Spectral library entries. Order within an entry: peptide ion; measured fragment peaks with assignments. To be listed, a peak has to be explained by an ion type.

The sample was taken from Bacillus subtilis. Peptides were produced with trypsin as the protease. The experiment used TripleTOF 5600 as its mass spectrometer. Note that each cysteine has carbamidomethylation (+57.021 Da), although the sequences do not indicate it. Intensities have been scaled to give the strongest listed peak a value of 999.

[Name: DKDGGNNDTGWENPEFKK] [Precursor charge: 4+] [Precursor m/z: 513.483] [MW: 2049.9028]
84.080 ... 426 immonium K-NH3
87.057 ... 248 immonium N
129.102 ... 999 y1-H2O+
147.116 ... 207 y1+
159.089 ... 538 immonium W
226.122 ... 331 b2-H2O+
227.100 ... 457 b2-NH3+
244.130 ... 248 b2+
275.214 ... 207 y2+
341.143 ... 248 b3-H2O+
359.160 ... 165 b3+
374.176 ... 331 internal PEF
422.279 ... 331 y3+
533.303 ... 177 y4-H2O+
551.328 ... 229 y4+
587.238 ... 218 b6+
648.371 ... 437 y5+
745.373 ... 248 y6-NH3+
762.413 ... 165 y6+
799.292 ... 94 b8-NH3+
873.449 ... 136 y7-H2O+
891.466 ... 248 y7+
Conf.: very high, 99%